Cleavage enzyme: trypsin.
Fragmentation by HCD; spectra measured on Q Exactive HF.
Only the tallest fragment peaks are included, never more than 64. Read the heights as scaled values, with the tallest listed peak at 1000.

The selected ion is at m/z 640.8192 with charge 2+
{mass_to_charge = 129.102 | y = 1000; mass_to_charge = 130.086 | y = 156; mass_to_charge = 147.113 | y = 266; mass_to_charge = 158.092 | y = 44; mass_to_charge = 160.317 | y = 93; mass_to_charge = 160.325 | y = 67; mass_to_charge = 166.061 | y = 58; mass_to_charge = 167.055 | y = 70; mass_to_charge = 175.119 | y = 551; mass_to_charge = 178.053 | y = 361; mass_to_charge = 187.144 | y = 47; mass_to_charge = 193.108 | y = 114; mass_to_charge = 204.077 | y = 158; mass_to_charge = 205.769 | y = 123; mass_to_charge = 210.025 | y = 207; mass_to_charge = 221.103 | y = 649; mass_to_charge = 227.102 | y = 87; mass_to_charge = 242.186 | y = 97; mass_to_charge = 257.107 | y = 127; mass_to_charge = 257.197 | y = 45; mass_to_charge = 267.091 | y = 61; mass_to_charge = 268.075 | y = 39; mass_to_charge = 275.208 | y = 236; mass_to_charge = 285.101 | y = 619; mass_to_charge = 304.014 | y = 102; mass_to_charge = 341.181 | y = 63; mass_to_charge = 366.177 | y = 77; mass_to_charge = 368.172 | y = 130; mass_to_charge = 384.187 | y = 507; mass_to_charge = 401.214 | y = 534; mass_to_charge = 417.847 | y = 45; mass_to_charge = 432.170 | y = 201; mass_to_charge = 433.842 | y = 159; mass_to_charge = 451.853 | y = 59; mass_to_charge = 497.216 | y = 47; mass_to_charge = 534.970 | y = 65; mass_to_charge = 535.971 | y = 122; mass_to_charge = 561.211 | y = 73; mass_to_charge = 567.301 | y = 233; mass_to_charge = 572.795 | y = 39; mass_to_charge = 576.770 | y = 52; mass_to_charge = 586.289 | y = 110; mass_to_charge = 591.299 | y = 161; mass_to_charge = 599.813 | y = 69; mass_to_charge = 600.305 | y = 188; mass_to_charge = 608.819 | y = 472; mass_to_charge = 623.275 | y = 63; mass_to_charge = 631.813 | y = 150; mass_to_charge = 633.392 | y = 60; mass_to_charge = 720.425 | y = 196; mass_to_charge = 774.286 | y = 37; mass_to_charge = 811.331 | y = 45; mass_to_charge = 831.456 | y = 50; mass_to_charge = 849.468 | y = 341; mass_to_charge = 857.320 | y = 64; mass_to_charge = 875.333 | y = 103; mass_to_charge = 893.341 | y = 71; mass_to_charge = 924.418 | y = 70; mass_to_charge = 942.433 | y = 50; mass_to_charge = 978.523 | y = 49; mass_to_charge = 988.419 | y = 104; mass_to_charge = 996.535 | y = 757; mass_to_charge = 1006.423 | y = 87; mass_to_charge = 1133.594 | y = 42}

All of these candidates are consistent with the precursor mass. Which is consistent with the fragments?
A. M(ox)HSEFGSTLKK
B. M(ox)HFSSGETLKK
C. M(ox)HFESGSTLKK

Best fit: C

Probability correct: 99%
Fragment matches: 147.113 y1, 275.208 y2, 633.392 y6, 720.425 y7, 849.468 y8, 996.535 y9, 1133.594 y10, 567.301 y10++, 285.101 b2, 432.170 b3, 561.211 b4, 893.341 b8, 1006.423 b9, 129.102 y1-H2O, 130.086 y1-NH3, 257.197 y2-H2O, 831.456 y8-H2O, 978.523 y9-H2O, 221.103 b2-CH4SO, 267.091 b2-H2O, 368.172 b3-CH4SO, 497.216 b4-CH4SO, 774.286 b7-H2O, 875.333 b8-H2O, 942.433 b9-CH4SO, 988.419 b9-H2O, 257.107 a2, 608.819 precursor-CH4SO++, 631.813 precursor-H2O++